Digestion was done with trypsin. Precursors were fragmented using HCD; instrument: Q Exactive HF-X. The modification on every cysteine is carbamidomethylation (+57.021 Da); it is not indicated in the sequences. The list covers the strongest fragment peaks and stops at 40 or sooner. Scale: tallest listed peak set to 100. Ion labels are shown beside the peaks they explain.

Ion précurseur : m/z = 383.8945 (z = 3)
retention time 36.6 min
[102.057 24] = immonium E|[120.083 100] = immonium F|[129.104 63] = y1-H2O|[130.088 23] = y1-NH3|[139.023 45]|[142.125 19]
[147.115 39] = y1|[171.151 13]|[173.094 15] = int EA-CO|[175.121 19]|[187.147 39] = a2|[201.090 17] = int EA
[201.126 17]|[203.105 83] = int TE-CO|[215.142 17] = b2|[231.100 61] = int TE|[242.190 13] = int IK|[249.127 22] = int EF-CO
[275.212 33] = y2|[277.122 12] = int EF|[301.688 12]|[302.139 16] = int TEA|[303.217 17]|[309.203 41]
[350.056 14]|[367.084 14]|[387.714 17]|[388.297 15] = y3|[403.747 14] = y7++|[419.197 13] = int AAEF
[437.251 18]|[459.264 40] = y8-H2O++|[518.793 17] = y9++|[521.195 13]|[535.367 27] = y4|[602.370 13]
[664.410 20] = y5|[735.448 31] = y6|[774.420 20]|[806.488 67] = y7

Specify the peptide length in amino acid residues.
Number of residues: 10.

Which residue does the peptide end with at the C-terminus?
The residue is lysine (K).

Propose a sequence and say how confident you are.
- ITEAAEFIKK | 99%

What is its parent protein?
Purine nucleoside phosphorylase (RAK27_17435, A0AAW9K6X1, Carnobacterium maltaromaticum), residues 9 to 18.

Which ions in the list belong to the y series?
y1, y2, y3, y4, y5, y6, y7 and y9.

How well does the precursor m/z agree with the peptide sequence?
A theoretical m/z of 383.8887 puts the error at +15.2 ppm.